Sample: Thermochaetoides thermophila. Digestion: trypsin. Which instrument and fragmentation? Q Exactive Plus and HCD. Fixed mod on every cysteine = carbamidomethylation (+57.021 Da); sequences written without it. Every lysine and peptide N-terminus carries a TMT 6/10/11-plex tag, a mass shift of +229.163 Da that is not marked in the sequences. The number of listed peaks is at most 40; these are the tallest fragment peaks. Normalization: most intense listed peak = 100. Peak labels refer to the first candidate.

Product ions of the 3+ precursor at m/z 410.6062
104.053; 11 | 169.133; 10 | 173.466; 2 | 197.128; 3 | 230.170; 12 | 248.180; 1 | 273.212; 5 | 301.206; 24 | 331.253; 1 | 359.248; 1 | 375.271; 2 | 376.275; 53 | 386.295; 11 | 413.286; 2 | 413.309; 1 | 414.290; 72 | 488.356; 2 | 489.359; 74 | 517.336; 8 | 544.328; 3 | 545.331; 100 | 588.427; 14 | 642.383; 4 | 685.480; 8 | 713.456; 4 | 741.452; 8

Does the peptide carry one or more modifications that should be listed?
None to report.

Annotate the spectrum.
M immonium 104.053 | int. PV-CO 169.133 | int. PV 197.128 | cleaved tag 230.170 | a1 273.212 | b1 301.206 | y1-NH3 359.248 | y1 376.275 | a2 386.295 | b2 414.290 | y2 489.359 | a3 517.336 | b3 545.331 | y3 588.427 | b4 642.383 | y4 685.480 | a5 713.456 | b5 741.452

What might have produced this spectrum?
AIMPVIK [high]

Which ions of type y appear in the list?
y1, y2, y3 and y4.

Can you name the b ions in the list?
b1, b2, b3, b4 and b5.

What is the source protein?
ATP-dependent RNA helicase eIF4A (CTHT_0067210, G0SGQ7, Chaetomium thermophilum), residues 54 to 60.

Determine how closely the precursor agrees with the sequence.
The m/z calculates to 410.6067, so the error is -1.2 ppm.